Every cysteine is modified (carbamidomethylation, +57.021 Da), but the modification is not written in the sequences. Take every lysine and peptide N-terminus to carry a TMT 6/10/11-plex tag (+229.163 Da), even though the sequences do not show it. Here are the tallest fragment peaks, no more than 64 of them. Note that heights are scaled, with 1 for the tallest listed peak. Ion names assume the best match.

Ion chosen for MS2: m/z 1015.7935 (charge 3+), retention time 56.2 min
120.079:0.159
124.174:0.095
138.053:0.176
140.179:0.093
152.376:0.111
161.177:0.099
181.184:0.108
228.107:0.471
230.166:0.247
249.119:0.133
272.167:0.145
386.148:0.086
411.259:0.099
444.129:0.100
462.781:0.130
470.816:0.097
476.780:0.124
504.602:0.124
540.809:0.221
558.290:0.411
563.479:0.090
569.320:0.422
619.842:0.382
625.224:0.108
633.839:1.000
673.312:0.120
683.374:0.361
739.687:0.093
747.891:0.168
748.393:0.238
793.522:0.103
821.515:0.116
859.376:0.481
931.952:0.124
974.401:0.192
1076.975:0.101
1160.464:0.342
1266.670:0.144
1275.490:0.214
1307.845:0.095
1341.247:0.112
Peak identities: y2 = 272.167, y6 = 558.290, y7 = 673.312, y9 = 859.376, y10 = 974.401, y12 = 1160.464, y13 = 1275.490, b3 = 821.515, b3²⁺ = 411.259, b4²⁺ = 476.780, b5²⁺ = 540.809, b6²⁺ = 569.320, b7 = 1266.670, b7²⁺ = 633.839, b8²⁺ = 683.374, b9²⁺ = 747.891, a3 = 793.522, immonium F = 120.079, whole tag = 230.166, b9²⁺ iso1 = 748.393
Likeliest peptide: KAYMQGEVEFEDGEN[+0.9840]GEDGAASPR - 0.99
Mods: deamidation on N15; Molecular formula: C123[13C]8H199N31[15N]2O48S; Matched intensity: 64%; Bonds covered: 14 of 23; Source protein: Inositol 1,4,5-trisphosphate-gated calcium channel ITPR1 (Itpr1, P11881); Residues: 2126-2149; Taxon: Mus musculus; Neutral mass: 3044.359 Da; Order not shown by the fragments: K1-Y3, F10-E11, G13-E14, G16-E17, G19-S22, P23-R24

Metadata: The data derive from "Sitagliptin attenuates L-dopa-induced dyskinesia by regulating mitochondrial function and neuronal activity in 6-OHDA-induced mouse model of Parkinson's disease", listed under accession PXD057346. Organism of origin: Mus musculus. The sample: run type: fraction series; material: striatum; mixed conditions: vehicle + L-dopa and sitagliptin + L-dopa; fraction: fraction 03. Digest: trypsin. The peptide ions were fragmented by HCD; the mass spectrometer was Orbitrap Exploris 240.